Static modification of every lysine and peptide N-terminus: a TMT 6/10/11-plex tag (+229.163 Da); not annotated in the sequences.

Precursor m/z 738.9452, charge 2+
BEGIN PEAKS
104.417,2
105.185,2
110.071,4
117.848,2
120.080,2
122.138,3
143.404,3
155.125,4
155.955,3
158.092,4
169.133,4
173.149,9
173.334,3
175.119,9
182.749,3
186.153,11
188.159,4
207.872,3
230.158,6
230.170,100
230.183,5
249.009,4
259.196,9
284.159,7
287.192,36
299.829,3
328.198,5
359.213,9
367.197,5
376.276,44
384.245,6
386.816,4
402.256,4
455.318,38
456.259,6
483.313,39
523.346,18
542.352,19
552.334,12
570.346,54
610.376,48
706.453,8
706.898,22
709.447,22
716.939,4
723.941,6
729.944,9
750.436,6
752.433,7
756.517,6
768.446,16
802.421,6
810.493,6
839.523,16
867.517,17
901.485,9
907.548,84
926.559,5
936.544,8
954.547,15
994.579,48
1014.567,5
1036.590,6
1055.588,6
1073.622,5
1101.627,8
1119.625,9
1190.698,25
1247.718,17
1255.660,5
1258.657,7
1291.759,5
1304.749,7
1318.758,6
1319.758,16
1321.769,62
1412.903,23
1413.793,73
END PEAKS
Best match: GPVSPTVSFK (confident, 99%)
Formula: C63[13C]8H115N13[15N]2O18; Theoretical neutral mass: 1475.8754 Da; Precursor error: +0.3 ppm; Share of listed intensity explained: 61%; Bonds covered: 9 of 9; Organism: Canis lupus; Observed mass: 1475.876 Da; Order not shown by the fragments: none
Ion assignments:
Imm-F 120.080
intact tag 230.170
a1 259.196
int. PVS 284.159
b1 287.192
y1 376.276
b2 384.245
a3 455.318
b3 483.313
y2 523.346
a4 542.352
b4-H2O 552.334
b4 570.346
y3 610.376
y4 709.447
precursor-H2O++ 729.944
b6-H2O 750.436
b6 768.446
y5 810.493
a7 839.523
b7 867.517
y6 907.548
b8-H2O 936.544
b8 954.547
y7 994.579
y9 1190.698

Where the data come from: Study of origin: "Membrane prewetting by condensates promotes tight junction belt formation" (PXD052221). Origin (species): Canis lupus familiaris. Conditions of this sample: strain: MDCK-II. Cleavage enzyme: trypsin. These spectra were measured on Orbitrap Fusion Lumos.